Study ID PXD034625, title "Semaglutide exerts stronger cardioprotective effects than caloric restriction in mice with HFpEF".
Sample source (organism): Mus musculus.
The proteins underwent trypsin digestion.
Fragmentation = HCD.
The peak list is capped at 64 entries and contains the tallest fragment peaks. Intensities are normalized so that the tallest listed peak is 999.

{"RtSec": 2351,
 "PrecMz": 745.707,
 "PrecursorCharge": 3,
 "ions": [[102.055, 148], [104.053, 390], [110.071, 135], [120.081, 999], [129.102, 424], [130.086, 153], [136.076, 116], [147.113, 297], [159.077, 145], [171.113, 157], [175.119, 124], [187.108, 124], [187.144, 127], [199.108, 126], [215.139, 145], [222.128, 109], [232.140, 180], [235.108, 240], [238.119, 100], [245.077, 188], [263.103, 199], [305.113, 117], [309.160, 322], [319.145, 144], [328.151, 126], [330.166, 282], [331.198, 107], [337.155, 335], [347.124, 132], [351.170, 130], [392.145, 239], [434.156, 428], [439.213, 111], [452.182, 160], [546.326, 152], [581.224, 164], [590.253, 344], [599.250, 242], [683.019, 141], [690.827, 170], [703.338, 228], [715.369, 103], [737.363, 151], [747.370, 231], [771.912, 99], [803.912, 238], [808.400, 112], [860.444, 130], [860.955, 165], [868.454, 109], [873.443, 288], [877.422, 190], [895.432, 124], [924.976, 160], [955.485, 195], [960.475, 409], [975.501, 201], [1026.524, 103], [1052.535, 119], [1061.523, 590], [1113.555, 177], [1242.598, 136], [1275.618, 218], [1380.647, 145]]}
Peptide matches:
- MGPTELLIEM[Oxidation]EDWKGDKVK - almost certain
Modifications: oxidation on M10 | Monoisotopic mass: 2234.0963 Da | Cleavages seen: 9 of 18 | Protein: Fibrinogen beta chain (Fgb, Q8K0E8) | Location: 325-343 | Measured neutral mass: 2234.099 Da
Annotated peaks: 102.055 -> imm(E), 104.053 -> imm(M), 129.102 -> y1-H2O, 130.086 -> y1-NH3, 147.113 -> y1, 546.326 -> y5, 683.019 -> y17³⁺, 690.827 -> y11²⁺, 715.369 -> y12-CH4SO²⁺, 747.370 -> y12²⁺, 771.912 -> y13-CH4SO²⁺, 803.912 -> y13²⁺, 924.976 -> y15²⁺, 975.501 -> y16²⁺, 1052.535 -> y18²⁺, 1380.647 -> y11
Probably co-isolated: ITDVTSGLLGGEDGR (2+, m/z 745.38): 175.119 -> y1, 215.139 -> b2, 232.140 -> y2, 330.166 -> b3, 590.253 -> y6, 703.338 -> y7, 873.443 -> y9, 960.475 -> y10, 1061.523 -> y11, 1275.618 -> y13